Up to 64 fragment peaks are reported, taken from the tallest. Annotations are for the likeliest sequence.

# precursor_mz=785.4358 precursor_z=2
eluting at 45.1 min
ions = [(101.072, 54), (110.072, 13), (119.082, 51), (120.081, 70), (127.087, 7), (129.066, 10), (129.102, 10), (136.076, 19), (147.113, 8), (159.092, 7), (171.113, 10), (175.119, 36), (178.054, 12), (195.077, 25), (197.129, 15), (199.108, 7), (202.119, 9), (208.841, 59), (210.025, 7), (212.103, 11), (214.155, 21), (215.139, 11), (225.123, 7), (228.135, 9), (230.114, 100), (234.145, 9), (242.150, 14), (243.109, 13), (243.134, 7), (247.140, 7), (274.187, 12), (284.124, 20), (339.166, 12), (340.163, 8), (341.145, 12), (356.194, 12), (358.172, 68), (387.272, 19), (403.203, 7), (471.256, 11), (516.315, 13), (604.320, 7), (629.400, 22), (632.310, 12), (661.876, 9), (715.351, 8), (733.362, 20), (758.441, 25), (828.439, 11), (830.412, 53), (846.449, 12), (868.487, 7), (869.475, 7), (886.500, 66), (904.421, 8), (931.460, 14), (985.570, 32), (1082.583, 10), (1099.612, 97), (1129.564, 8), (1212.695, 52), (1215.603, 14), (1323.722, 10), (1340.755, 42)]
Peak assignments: 175.119 y1 +R | 274.187 y2 +V | 387.272 y3 +I | 516.315 y4 +E | 629.400 y5 +L | 758.441 y6 +E | 886.500 y7 +Q | 985.570 y8 +V | 1099.612 y9 +N | 1212.695 y10 +I | 1340.755 y11 +Q | 230.114 b2 +TQ | 358.172 b3 +Q | 471.256 b4 +I | 868.487 y7-H2O | 869.475 y7-NH3 | 1082.583 y9-NH3 | 1323.722 y11-NH3 | 661.876 y11-H2O++ | 212.103 b2-H2O | 340.163 b3-H2O | 341.145 b3-NH3 | 202.119 a2 | 214.155 int QI-CO | 215.139 int EL-CO | 225.123 int EL-H2O | 228.135 int IN | 242.150 int QI | 243.134 int EL | 356.194 int QIN | 101.072 imm(Q)
Candidates:
#1 TQQINVQELEIVR: 99%
Modifications: none | Elemental formula: C67H116N20O23 | Calculated monoisotopic mass: 1568.8522 Da | Intensity explained: 59% | Backbone bonds with an ion: 11 of 12 | Neutral mass: 1568.857 Da | Residues the ladder does not order: T1-Q2

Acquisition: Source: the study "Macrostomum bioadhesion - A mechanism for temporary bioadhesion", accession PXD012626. The sample under study is from Macrostomum lignano. The sample: strain: DV1; material: tail tissue; extract: deglycosylated. Digestion was done with trypsin. Data were collected with HCD fragmentation on Q Exactive.